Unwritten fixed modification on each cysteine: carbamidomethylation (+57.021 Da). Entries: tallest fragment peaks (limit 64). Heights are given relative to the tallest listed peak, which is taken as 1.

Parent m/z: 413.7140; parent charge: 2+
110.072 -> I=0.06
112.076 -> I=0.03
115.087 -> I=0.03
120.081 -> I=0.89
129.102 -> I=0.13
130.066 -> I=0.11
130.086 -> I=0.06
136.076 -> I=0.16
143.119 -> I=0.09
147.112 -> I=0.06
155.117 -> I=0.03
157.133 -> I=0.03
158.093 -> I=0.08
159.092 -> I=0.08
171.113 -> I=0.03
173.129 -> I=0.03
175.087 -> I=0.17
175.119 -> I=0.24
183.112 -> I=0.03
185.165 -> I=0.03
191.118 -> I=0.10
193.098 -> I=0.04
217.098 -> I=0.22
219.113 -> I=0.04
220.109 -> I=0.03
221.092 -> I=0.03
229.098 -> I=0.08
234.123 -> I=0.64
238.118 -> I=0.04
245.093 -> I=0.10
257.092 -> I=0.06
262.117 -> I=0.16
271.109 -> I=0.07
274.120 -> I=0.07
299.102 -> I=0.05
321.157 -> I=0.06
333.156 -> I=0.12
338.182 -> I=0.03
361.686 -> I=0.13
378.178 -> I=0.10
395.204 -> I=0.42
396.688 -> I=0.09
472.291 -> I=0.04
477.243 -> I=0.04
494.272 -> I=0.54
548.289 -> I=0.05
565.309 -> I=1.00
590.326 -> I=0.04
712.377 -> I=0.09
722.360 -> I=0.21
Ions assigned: 565.31 is y5, 120.08 is Imm-F, 234.12 is a2, 494.27 is y4, 395.20 is y3, 175.12 is y1, 136.08 is Imm-Y, 262.12 is b2, 333.16 is b3, 245.09 is b2-NH3, 191.12 is int FA-CO, 378.18 is y3-NH3, 712.38 is y6, 143.12 is int AV-CO, 158.09 is y1-NH3, 321.16 is y2-NH3, 477.24 is y4-NH3, 219.11 is int FA, 193.10 is int GY-CO, 338.18 is y2, 171.11 is int AV, 221.09 is int GY
Candidates, best first: {"NFAVGYR": "99%"}
Modified residues: none
Chemical formula: C38H55N11O10
Precursor error: +0.1 ppm
Share of listed intensity explained: 71%
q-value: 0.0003
Source protein: Non-selective voltage-gated ion channel VDAC2 (VDAC2, P45880)
Position in protein: 179-185
Taxon: Homo sapiens
Precursor neutral mass: 825.413 Da
Cleavage: one end was not made by the enzyme
Order not fixed by the main ion series: none

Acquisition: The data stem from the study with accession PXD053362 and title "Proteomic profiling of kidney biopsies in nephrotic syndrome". The sample under study is from Homo sapiens. Sample conditions: material: laser-microdissected kidney biopsy tissue (FFPE); clinical group: idiopathic nephrotic syndrome. The digesting enzyme was trypsin. Instrument and fragmentation method: Orbitrap Exploris 480, HCD.